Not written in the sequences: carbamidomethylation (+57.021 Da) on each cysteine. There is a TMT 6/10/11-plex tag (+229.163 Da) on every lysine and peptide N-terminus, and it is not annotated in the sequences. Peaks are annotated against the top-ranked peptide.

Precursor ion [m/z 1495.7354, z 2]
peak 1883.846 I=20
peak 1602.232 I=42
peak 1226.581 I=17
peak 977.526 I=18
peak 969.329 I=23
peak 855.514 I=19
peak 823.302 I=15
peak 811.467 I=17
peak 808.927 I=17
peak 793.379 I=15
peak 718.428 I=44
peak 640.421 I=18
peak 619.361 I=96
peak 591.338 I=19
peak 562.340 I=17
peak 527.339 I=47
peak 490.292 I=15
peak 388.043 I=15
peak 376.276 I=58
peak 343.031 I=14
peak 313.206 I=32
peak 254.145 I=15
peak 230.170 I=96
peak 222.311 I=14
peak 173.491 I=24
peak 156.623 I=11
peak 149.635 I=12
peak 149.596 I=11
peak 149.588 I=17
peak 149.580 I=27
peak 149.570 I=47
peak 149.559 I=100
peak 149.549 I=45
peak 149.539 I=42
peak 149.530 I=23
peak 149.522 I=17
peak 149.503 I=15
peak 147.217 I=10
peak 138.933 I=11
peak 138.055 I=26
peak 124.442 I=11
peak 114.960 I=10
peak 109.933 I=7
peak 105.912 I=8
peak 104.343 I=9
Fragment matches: intact tag at 230.170, y(1) at 376.276, b(2) at 490.292, b(3)-CH4SO at 527.339, y(3) at 562.340, b(3) at 591.338, y(4) at 619.361, b(4)-CH4SO at 640.421, y(5) at 718.428, b(6)-CH4SO at 855.514, y(7) at 977.526
Best hit: M[Oxidation]LTISQCSLADDAAYQCVVGGEK
Estimated probability: 90%
Modifications: oxidation on M1
Chemical formula: C120[13C]8H210N30[15N]2O43S3
Bond coverage: 7 of 22
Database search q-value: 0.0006

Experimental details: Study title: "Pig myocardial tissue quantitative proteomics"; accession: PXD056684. The sample originates from Sus scrofa domesticus. Recorded for this sample: strain: Large White; material: myocardial tissue. Enzyme: trypsin. Run on Orbitrap Fusion, fragmented with HCD.